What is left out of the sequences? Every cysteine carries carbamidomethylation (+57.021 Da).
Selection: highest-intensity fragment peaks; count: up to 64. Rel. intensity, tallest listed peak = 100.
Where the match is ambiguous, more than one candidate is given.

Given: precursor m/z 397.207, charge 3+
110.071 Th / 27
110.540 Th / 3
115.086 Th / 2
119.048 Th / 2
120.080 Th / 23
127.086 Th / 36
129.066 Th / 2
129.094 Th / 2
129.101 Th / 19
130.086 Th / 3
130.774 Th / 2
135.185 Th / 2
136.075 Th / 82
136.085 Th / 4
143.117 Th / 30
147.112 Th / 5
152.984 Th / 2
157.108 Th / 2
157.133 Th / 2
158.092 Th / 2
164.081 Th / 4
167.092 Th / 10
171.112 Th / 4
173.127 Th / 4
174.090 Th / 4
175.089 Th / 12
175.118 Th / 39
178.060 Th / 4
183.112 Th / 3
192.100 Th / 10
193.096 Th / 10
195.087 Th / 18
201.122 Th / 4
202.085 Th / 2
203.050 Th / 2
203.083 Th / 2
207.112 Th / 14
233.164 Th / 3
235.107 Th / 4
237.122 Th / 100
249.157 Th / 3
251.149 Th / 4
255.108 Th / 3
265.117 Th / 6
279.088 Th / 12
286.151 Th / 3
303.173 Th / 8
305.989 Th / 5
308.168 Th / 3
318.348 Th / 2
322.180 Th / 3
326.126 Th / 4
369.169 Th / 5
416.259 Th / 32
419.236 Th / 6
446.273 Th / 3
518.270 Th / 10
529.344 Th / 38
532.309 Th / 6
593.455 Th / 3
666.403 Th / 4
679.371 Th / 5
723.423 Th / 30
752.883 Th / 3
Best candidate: TYAMGHLIQR
How sure: 0.99
Chemical formula: C52H84N16O14S
Explained intensity: 63%
Cleavages seen: 7 of 9
Source protein: Tumor necrosis factor ligand superfamily member 13B (TNFSF13B, Q9Y275)
Position in protein: 205-214
Taxon: Homo sapiens
Residues whose order the peaks leave open: T1-Y2, A3-M4
Peak identities: 110.071 is imm. H, 136.075 is imm. Y, 157.108 is y(1)-H2O, 158.092 is y(1)-NH3, 167.092 is internal GH-CO, 175.089 is internal AM-CO, 175.118 is y(1), 195.087 is internal GH, 203.083 is internal AM, 207.112 is internal YA-CO, 235.107 is internal YA, 237.122 is a(2), 251.149 is internal HL, 265.117 is b(2), 286.151 is y(2)-NH3, 303.173 is y(2), 308.168 is internal GHL, 326.126 is internal MGH, 416.259 is y(3), 529.344 is y(4), 666.403 is y(5), 723.423 is y(6)

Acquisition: The material is from Homo sapiens. Cleaved with trypsin. The spectra were recorded with HCD fragmentation.